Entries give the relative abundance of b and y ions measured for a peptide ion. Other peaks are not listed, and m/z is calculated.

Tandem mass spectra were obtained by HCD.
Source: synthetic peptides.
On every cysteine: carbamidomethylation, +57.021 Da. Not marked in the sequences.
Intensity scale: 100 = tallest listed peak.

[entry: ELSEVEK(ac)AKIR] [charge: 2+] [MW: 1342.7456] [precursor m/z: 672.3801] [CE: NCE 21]
| M/Z | rel_int | assignment |
| --- | --- | --- |
| 175.119 | 18 | y1 |
| 243.134 | 17 | b2 |
| 288.203 | 23 | y2 |
| 330.166 | 7 | b3 |
| 416.298 | 18 | y3 |
| 443.279 | 6 | y7(2+) |
| 459.209 | 14 | b4 |
| 487.335 | 18 | y4 |
| 507.801 | 17 | y8(2+) |
| 551.317 | 100 | y9(2+) |
| 558.277 | 10 | b5 |
| 607.859 | 26 | y10(2+) |
| 657.441 | 23 | y5 |
| 687.320 | 7 | b6 |
| 786.483 | 52 | y6 |
| 857.425 | 5 | b7 |
| 885.552 | 35 | y7 |
| 928.462 | 8 | b8 |
| 1014.594 | 11 | y8 |
| 1056.557 | 5 | b9 |
| 1101.626 | 38 | y9 |
| 1169.641 | 11 | b10 |

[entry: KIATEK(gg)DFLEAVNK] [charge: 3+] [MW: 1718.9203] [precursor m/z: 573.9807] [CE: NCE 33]
| M/Z | rel_int | assignment |
| --- | --- | --- |
| 147.113 | 16 | y1 |
| 242.186 | 11 | b2 |
| 261.156 | 91 | y2 |
| 313.223 | 14 | b3 |
| 337.198 | 3 | y6(2+) |
| 360.224 | 26 | y3 |
| 393.229 | 1 | b6(2+) |
| 410.732 | 1 | y7(2+) |
| 414.271 | 5 | b4 |
| 431.261 | 56 | y4 |
| 450.743 | 5 | b7(2+) |
| 524.277 | 6 | b8(2+) |
| 543.314 | 23 | b5 |
| 560.304 | 100 | y5 |
| 580.819 | 3 | b9(2+) |
| 589.314 | 9 | y9(2+) |
| 645.340 | 5 | b10(2+) |
| 653.836 | 3 | y10(2+) |
| 673.388 | 66 | y6 |
| 680.859 | 3 | b11(2+) |
| 704.359 | 6 | y11(2+) |
| 739.878 | 8 | y12(2+) |
| 785.452 | 8 | b6 |
| 787.415 | 3 | b13(2+) |
| 796.420 | 3 | y13(2+) |
| 820.456 | 29 | y7 |
| 900.479 | 14 | b7 |
| 935.483 | 28 | y8 |
| 1047.547 | 9 | b8 |
| 1160.631 | 3 | b9 |
| 1177.621 | 4 | y9 |

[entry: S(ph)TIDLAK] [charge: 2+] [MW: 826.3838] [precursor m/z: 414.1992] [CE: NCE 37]
| M/Z | rel_int | assignment |
| --- | --- | --- |
| 147.113 | 83 | y1 |
| 218.150 | 100 | y2 |
| 280.176 | 2 | y5(2+) |
| 331.234 | 53 | y3 |
| 446.261 | 98 | y4 |
| 559.345 | 43 | y5 |
| 660.393 | 7 | y6 |

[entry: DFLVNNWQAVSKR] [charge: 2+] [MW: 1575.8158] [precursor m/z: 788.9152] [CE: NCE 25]
| M/Z | rel_int | assignment |
| --- | --- | --- |
| 263.103 | 57 | b2 |
| 376.187 | 100 | b3 |
| 390.246 | 43 | y3 |
| 475.255 | 29 | b4 |
| 551.791 | 29 | y9(2+) |
| 560.352 | 29 | y5 |
| 601.325 | 43 | y10(2+) |
| 657.867 | 57 | y11(2+) |
| 688.410 | 29 | y6 |
| 731.402 | 57 | y12(2+) |
| 874.489 | 29 | y7 |
| 988.532 | 29 | y8 |
| 1102.575 | 100 | y9 |
| 1201.644 | 29 | y10 |

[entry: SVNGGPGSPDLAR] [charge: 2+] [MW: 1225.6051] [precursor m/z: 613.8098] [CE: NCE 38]
| M/Z | rel_int | assignment |
| --- | --- | --- |
| 175.119 | 33 | y1 |
| 187.108 | 28 | b2 |
| 246.156 | 8 | y2 |
| 301.151 | 5 | b3 |
| 358.172 | 3 | b4 |
| 359.240 | 57 | y3 |
| 406.717 | 22 | y8(2+) |
| 474.267 | 5 | y4 |
| 512.246 | 2 | b6 |
| 571.320 | 89 | y5 |
| 658.352 | 22 | y6 |
| 715.373 | 36 | y7 |
| 812.426 | 100 | y8 |
| 869.448 | 30 | y9 |
| 926.469 | 47 | y10 |
| 1040.512 | 34 | y11 |

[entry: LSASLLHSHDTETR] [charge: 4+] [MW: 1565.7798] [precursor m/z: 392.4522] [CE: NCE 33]
| M/Z | rel_int | assignment |
| --- | --- | --- |
| 175.119 | 18 | y1 |
| 201.123 | 33 | b2 |
| 272.160 | 3 | b3 |
| 276.167 | 75 | y2 |
| 328.149 | 3 | y8(3+) |
| 359.193 | 2 | b4 |
| 365.844 | 4 | y9(3+) |
| 379.675 | 11 | y6(2+) |
| 403.539 | 2 | y10(3+) |
| 405.209 | 12 | y3 |
| 423.191 | 23 | y7(2+) |
| 431.214 | 2 | b12(3+) |
| 432.549 | 4 | y11(3+) |
| 456.229 | 2 | y12(3+) |
| 491.720 | 85 | y8(2+) |
| 506.257 | 55 | y4 |
| 548.263 | 44 | y9(2+) |
| 604.805 | 12 | y10(2+) |
| 621.284 | 40 | y5 |
| 648.321 | 47 | y11(2+) |
| 683.839 | 7 | y12(2+) |
| 758.343 | 53 | y6 |
| 845.375 | 100 | y7 |
| 982.434 | 29 | y8 |
| 1095.518 | 5 | y9 |

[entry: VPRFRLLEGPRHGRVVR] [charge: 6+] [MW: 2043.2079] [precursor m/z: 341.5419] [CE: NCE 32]
| M/Z | rel_int | assignment |
| --- | --- | --- |
| 175.119 | 52 | y1 |
| 241.817 | 15 | y6(3+) |
| 257.166 | 6 | b6(3+) |
| 274.187 | 26 | y2 |
| 293.693 | 32 | y5(2+) |
| 326.202 | 6 | y8(3+) |
| 345.209 | 100 | y9(3+) |
| 362.222 | 65 | y6(2+) |
| 373.256 | 27 | y3 |
| 388.223 | 25 | y10(3+) |
| 425.918 | 34 | y11(3+) |
| 463.613 | 28 | y12(3+) |
| 500.298 | 7 | b4 |
| 581.831 | 3 | y10(2+) |
| 638.373 | 2 | y11(2+) |